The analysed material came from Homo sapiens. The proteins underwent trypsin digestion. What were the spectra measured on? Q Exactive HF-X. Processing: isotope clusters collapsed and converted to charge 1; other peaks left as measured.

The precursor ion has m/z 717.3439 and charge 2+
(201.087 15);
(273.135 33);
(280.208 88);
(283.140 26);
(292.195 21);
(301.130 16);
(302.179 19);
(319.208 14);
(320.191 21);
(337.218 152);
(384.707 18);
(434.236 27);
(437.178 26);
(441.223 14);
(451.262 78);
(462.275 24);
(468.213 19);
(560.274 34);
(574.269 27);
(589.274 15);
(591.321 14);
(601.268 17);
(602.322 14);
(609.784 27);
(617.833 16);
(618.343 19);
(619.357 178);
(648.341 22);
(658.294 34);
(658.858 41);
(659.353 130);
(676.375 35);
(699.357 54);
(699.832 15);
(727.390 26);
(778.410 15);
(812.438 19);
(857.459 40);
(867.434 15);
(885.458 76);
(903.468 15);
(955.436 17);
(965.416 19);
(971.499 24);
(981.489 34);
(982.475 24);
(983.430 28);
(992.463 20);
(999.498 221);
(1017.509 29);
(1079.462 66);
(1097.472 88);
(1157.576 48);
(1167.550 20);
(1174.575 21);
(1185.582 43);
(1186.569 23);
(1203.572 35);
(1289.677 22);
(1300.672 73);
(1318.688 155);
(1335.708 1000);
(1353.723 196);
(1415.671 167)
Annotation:
ion	m/z
y2 +WK[Label:2H(4)]	337.218
y3 +N	451.262
y5 +PA	619.357
b2 +EA	201.087
b4 +VR[Label:13C(6)]	462.275
b5 +E	591.321
b6 +G	648.341
b9 +S[Phospho]PA	983.430
b10 +N	1097.472
y2-H2O	319.208
y2-NH3	320.191
y3-NH3	434.236
y5-NH3	602.322
b9-H3PO4	885.458
b9-H2O	965.416
b10-H3PO4	999.498
b10-H2O	1079.462
b11-H3PO4	1185.582
a9	955.436
internal PAN	283.140
b11-H3PO4 isotope	1186.569
Putative peptide: EAVR[Label:13C(6)]EGS[Phospho]PANWK[Label:2H(4)]
Certainty: 99%
Mods: a heavy SILAC label on R4, phosphorylation on S7 and a SILAC label on K12; Molecular formula: C52[13C]6H87[2H]4N18O22P; Precursor error: -0.9 ppm; Explained intensity: 30%; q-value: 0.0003; Source protein: Actin-like protein 6A (ACTL6A, O96019); Protein positions: 227-238; Organism: Homo sapiens; Order not fixed by the main ion series: E1-A2, V3-R4, P8-A9, W11-K12